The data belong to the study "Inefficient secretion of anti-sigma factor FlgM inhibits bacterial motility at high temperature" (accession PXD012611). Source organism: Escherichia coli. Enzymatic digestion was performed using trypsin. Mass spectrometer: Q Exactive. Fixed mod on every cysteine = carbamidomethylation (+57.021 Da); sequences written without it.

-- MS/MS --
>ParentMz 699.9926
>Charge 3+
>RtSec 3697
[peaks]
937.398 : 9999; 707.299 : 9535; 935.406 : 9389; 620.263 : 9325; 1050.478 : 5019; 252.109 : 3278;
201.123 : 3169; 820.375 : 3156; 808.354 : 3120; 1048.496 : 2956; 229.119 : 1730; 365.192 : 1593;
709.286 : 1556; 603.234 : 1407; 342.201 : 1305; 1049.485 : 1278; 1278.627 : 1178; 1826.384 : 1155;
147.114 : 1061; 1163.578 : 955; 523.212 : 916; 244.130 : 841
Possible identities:
1. NHLN(deam)GN(deam)GVEIIDISPMGCR [fairly confident]
Modifications: deamidation on N4 and deamidation on N6 | Chemical formula: C86H140N26O31S2 | Theoretical neutral mass: 2096.9619 Da | Intensity explained: 94% | Bond coverage: 11 of 18 | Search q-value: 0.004 | Measured neutral mass: 2096.956 Da | Order not fixed by the main ion series: N1-H2, N4-G7, M16-R19
Peak annotations: 937.40 is b9, 707.30 is y6, 935.41 is y8, 620.26 is y5, 1050.48 is b10, 252.11 is b2, 201.12 is internal IS, 820.38 is y7, 808.35 is b8, 1048.50 is y9, 229.12 is internal LN(deam), 365.19 is b3, 709.29 is b7, 603.23 is y5-NH3, 342.20 is internal VEI, 1049.49 is parent²⁺, 1163.58 is b11, 523.21 is y4